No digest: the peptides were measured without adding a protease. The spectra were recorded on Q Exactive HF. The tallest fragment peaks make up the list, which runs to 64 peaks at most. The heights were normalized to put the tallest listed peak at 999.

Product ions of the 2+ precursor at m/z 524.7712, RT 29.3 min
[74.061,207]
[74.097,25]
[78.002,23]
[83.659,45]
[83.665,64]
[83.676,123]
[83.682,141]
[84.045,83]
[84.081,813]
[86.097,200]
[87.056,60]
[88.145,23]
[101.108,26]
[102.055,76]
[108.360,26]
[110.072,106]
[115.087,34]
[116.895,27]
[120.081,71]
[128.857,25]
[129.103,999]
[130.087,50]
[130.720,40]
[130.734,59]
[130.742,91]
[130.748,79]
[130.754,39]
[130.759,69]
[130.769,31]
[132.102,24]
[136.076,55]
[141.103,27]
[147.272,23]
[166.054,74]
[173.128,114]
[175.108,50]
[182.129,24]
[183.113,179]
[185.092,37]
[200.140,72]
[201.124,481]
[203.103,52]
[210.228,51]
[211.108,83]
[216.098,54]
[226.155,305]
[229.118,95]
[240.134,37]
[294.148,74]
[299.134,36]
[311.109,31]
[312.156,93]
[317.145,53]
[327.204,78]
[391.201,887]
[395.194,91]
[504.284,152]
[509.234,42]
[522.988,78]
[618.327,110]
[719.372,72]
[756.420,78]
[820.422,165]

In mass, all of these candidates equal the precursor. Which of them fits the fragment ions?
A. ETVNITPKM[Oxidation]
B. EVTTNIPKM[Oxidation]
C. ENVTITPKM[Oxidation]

Candidate B.

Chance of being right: 0.99
Ions assigned: 391.201 is y3 | 84.081 is imm K-17 | 201.124 is a2 | 74.061 is imm T | 86.097 is imm L/I | 820.422 is y7 | 504.284 is y4 | 618.327 is y5 | 229.118 is b2 | 312.156 is b3-18 | 84.045 is imm E-18 | 211.108 is b2-18 | 327.204 is y3-64 | 756.420 is y7-64 | 102.055 is a1 | 166.054 is y1 | 294.148 is y2 | 719.372 is y6 | 87.056 is imm N | 317.145 is int(TTN) | 299.134 is int(TTN-18) | 101.108 is imm K